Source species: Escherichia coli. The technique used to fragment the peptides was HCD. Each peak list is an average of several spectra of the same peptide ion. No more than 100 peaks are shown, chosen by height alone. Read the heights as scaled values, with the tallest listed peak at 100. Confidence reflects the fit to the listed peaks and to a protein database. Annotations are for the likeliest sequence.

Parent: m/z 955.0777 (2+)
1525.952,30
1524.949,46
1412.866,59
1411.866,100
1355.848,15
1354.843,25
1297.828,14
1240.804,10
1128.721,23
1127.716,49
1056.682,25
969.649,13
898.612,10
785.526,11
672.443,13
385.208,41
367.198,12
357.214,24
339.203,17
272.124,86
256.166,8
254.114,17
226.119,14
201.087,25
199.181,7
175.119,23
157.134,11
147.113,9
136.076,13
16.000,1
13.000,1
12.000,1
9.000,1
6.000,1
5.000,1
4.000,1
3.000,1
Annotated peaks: 175.119 -> y1, 672.443 -> y6, 785.526 -> y7, 898.612 -> y8, 969.649 -> y9, 1056.682 -> y10, 1127.716 -> y11, 1240.804 -> y12, 1297.828 -> y13, 1354.843 -> y14, 1411.866 -> y15, 1524.949 -> y16, 201.087 -> b2, 272.124 -> b3, 385.208 -> b4, 254.114 -> b3-H2O, 367.198 -> b4-H2O, 357.214 -> a4, 256.166 -> AAI internal, 1128.721 -> y11 isotope, 1355.848 -> y14 isotope, 1412.866 -> y15 isotope, 1525.952 -> y16 isotope
Call: EAAIIGGGIASALLSLALLR 99%
Calculated monoisotopic mass: 1908.1408 Da
Share of listed intensity explained: 90%
Backbone bonds with an ion: 14 of 19
Protein match: tRNA 5-methylaminomethyl-2-thiouridine biosynthesis bifunctional protein MnmC (mnmC, P77182)
Position in protein: 266-285
Taxon: Escherichia coli